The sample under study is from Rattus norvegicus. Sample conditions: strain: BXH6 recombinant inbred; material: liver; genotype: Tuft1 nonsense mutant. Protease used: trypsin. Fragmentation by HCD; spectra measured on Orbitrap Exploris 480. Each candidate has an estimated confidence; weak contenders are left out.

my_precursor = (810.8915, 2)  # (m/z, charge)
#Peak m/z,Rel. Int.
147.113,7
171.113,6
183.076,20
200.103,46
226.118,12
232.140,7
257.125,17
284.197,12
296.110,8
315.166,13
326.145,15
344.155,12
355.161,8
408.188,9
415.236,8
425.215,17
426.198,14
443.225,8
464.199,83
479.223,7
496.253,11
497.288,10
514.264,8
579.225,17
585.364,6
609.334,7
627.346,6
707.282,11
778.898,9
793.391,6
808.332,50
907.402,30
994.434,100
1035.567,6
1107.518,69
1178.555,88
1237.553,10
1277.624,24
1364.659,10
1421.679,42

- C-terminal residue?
  It is lysine (K).

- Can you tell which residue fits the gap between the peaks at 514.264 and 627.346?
  Subtraction gives 113.082, which matches the residue mass of leucine or isoleucine (L/I) (113.084).

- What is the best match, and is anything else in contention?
  AQGSVALSVTQDPAC(+45.99)K
Assignment confidence: confident, 99%
Competing matches: -

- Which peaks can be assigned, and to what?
  147.113 → y1
171.113 → VA internal
183.076 → b2-NH3
200.103 → b2
257.125 → b3
284.197 → VAL internal
296.110 → y2
315.166 → GSVA internal
326.145 → b4-H2O
344.155 → b4
425.215 → b5-H2O
426.198 → b5-NH3
443.225 → b5
464.199 → y4
496.253 → b6-H2O
514.264 → b6
579.225 → y5
609.334 → b7-H2O
627.346 → b7
707.282 → y6
808.332 → y7
907.402 → y8
994.434 → y9
1107.518 → y10
1178.555 → y11
1277.624 → y12
1364.659 → y13
1421.679 → y14

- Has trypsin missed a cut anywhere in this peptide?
  No.

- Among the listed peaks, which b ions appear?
  b2, b3, b4, b5, b6 and b7.

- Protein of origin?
  3-hydroxyanthranilate 3,4-dioxygenase (Haao, P46953), residues 267 to 282.

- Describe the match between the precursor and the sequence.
  Calc. m/z 810.8896, error +2.3 ppm.